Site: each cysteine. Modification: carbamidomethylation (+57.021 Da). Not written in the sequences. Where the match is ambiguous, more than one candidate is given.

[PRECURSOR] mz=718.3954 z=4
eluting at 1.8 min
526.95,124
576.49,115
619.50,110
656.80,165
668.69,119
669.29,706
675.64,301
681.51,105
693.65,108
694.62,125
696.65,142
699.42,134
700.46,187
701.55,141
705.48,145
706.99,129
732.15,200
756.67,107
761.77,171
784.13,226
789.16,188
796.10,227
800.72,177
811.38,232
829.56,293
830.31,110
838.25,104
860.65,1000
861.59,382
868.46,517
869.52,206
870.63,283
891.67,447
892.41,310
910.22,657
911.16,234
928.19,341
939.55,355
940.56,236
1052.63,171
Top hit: VVWHNRPFEAIIQEVIAGSHDLVLK (near certain)
Calculated mass: 2869.5603 Da
Precursor error: -2.7 ppm
Matched intensity: 49%
Bond coverage: 9 of 24
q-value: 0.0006
Order not fixed by the main ion series: W3-I11, S19-K25
Fragment annotation:
  811.38 y7
  868.46 y8
  939.55 y9
  1052.63 y10
  526.95 y10++
  576.49 y11++
  761.77 y14++
  891.67 y23+++
  675.64 b11++
  732.15 b12++
  796.10 b13++
  860.65 b14++
  910.22 b15++
  869.52 y8 isotope
  940.56 y9 isotope

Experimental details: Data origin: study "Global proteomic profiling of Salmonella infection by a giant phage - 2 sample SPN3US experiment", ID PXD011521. The study profiles the proteome of Salmonella enterica serovar Typhimurium cells infected with the giant phage SPN3US. It compares them with an uninfected culture at 20 minutes post infection. Each sample's gel lane was cut into six slices that were analysed separately. The sample was digested using trypsin. The instrument was LTQ Orbitrap Velos. MS2 resolution: low (0.5 m/z tolerance).